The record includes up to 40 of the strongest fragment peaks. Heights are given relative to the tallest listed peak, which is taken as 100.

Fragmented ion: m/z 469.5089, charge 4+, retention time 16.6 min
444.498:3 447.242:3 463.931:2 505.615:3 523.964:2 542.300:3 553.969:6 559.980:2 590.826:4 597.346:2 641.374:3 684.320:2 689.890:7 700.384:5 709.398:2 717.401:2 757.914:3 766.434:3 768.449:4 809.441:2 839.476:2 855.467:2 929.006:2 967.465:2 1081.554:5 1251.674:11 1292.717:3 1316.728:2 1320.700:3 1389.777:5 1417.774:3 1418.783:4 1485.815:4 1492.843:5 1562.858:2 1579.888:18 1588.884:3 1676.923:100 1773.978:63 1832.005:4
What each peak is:
| m/z | ion |
|---|---|
| 1676.923 | y15 |
| 1773.978 | y16 |
| 1579.888 | y14 |
| 1251.674 | y11 |
| 1492.843 | y13 |
| 1081.554 | y9 |
| 590.826 | y10 2+ |
| 1562.858 | y14-NH3 |
| 684.320 | y6 |
Assignment: TPPSLKAVQRIAESHLQ, 95%
Elemental formula: C82H139N25O25 | Precursor mass error: -16.5 ppm | Bonds covered: 8 of 16 | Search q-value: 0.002 | Source protein: Protein phosphatase 1 regulatory subunit 1B (Ppp1r1b, Q6J4I0) | Position in protein: 75-91 | Measured neutral mass: 1874.006 Da | Residues whose order the peaks leave open: L5-K6, Q9-I11, A12-Q17

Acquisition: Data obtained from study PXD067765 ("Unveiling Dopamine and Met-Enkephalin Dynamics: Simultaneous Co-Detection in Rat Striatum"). Organism of origin: Rattus norvegicus. Sample details: material: striatal slice releasate; extract: C18 microbead capture. The peptides went into the measurement without being digested by a protease. Spectra were acquired on timsTOF Pro 2.